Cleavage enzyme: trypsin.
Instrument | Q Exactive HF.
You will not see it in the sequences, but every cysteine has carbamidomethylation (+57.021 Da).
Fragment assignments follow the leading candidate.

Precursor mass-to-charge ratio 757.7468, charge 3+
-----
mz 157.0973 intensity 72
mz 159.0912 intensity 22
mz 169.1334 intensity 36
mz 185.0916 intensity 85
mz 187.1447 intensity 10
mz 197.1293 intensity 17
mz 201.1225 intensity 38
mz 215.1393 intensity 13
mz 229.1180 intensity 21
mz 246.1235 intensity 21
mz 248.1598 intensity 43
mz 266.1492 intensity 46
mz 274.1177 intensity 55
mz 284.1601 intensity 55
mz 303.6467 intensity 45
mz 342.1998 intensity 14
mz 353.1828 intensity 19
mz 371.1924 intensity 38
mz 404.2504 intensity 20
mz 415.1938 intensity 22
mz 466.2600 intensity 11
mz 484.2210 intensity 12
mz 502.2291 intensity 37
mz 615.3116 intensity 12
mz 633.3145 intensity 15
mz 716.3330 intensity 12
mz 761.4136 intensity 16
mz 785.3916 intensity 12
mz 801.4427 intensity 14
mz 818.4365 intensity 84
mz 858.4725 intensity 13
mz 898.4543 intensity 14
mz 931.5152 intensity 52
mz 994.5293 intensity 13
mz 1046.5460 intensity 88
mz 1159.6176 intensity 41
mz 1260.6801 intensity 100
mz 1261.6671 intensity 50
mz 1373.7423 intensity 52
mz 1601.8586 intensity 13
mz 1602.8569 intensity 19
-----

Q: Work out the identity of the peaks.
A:
248.16,y2 +TK
404.25,y4 +GV
633.31,y6 +ND
761.41,y7 +K
818.44,y8 +G
931.52,y9 +L
466.26,y9^2
1046.55,y10 +D
1159.62,y11 +I
1260.68,y12 +T
1373.74,y13 +L
1601.86,y15 +DI
801.44,y15^2
994.53,y18^2 +SWL
185.09,b2 +SP
284.16,b3 +V
371.19,b4 +S
785.39,b7 +WLD
898.45,b8 +I
615.31,y6-H2O
266.15,b3-H2O
353.18,b4-H2O
157.10,a2
169.13,int(PV-CO)
187.14,int(LT-CO)
197.13,int(PV)
201.12,int(VT)
215.14,int(LT)
229.12,int(LD)
246.12,int(SW-CO)
274.12,int(SW)
342.20,int(LDI)
415.19,int(WLD)
502.23,int(SWLD)
159.09,immonium W
1602.86,y15+i

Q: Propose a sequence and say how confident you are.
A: SPVSWLDILTIDLGKNDGVTK (very strong, 99%)

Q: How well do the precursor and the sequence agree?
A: Computed m/z 757.7459, giving +1.2 ppm error.